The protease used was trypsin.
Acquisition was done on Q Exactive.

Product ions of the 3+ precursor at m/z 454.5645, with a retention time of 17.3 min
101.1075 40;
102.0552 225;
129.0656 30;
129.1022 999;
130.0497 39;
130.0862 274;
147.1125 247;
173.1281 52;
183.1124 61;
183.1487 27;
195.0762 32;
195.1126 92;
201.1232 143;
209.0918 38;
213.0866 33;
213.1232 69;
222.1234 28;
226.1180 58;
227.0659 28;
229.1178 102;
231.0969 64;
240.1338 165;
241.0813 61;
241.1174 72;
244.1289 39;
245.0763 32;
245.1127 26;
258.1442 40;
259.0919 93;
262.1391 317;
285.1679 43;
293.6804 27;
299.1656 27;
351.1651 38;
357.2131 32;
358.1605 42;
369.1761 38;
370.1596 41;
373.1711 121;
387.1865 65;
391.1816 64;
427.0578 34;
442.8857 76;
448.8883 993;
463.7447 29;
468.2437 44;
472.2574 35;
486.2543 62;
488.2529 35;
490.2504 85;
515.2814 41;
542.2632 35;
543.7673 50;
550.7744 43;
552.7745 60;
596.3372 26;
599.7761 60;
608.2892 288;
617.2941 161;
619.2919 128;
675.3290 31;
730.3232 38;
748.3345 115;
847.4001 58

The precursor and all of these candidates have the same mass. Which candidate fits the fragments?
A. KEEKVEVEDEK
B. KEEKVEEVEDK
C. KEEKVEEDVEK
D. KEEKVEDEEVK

Best fit: B
In terms of matched b and y ions, the counts are 14 for A, 16 for B, 13 for C and 11 for D.

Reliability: firm
Interpreted peaks: a1 at 101.11 | E immonium at 102.06 | y1-18 at 129.10 | y1-17 at 130.09 | y1 at 147.11 | int. VE-28 at 201.12 | int. ED-18 at 227.07 | int. VE at 229.12 | int. EE-28 at 231.10 | b2-18 at 240.13 | int. EE-18 at 241.08 | b2-17 at 241.12 | y2-18 at 244.13 | int. ED at 245.08 | y2-17 at 245.11 | b2 at 258.14 | int. EE at 259.09 | y2 at 262.14 | b5-17^2+ at 299.17 | int. EKV at 357.21 | int. VEE at 358.16 | b3-18 at 369.18 | b3-17 at 370.16 | y3-18 at 373.17 | b3 at 387.19 | y3 at 391.18 | precursor-17^3+ at 448.89 | b8^2+ at 486.25 | y8^2+ at 488.25 | y4 at 490.25 | b4 at 515.28 | b9-17^2+ at 542.26 | y9-18^2+ at 543.77 | b9^2+ at 550.77 | y9^2+ at 552.77 | b5-18 at 596.34 | b10-17^2+ at 599.78 | b10^2+ at 608.29 | y10^2+ at 617.29 | y5 at 619.29 | y6-18 at 730.32 | y6 at 748.33 | y7 at 847.40